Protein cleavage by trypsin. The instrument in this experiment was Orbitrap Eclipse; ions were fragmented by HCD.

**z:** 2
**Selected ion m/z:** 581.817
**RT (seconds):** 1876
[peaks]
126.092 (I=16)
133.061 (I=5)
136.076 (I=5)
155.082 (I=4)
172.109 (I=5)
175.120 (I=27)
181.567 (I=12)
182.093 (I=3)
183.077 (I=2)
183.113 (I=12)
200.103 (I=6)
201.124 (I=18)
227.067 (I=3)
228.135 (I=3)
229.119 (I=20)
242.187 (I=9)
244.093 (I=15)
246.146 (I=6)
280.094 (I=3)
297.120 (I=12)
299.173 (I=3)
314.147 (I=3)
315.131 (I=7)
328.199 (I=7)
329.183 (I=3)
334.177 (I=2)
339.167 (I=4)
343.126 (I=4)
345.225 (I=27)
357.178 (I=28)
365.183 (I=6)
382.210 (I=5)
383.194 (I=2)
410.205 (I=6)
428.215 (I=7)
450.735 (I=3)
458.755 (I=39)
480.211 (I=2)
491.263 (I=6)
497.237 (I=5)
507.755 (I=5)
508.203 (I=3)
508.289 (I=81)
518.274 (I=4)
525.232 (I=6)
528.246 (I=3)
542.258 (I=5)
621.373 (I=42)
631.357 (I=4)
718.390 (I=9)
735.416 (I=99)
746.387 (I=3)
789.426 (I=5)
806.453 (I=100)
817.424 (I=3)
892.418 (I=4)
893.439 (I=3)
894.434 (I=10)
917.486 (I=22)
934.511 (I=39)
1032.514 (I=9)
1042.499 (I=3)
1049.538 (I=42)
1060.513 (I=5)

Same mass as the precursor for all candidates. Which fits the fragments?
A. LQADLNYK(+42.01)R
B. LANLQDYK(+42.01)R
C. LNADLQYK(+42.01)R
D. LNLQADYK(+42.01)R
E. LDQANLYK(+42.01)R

(E)

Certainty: 99%
Peak labels:
175.120  y(1)
345.225  y(2)
508.289  y(3)
621.373  y(4)
735.416  y(5)
806.453  y(6)
934.511  y(7)
1049.538  y(8)
229.119  b(2)
357.178  b(3)
428.215  b(4)
542.258  b(5)
328.199  y(2)-NH3
491.263  y(3)-NH3
718.390  y(5)-NH3
789.426  y(6)-NH3
917.486  y(7)-NH3
1032.514  y(8)-NH3
339.167  b(3)-H2O
410.205  b(4)-H2O
525.232  b(5)-NH3
201.124  a(2)
329.183  a(3)
172.109  internal QA-CO
200.103  internal QA
228.135  internal NL
244.093  internal DQ
299.173  internal ANL
314.147  internal QAN
315.131  internal DQA
334.177  internal YK(+42.01)
126.092  imm. K(ac)-NH3
136.076  imm. Y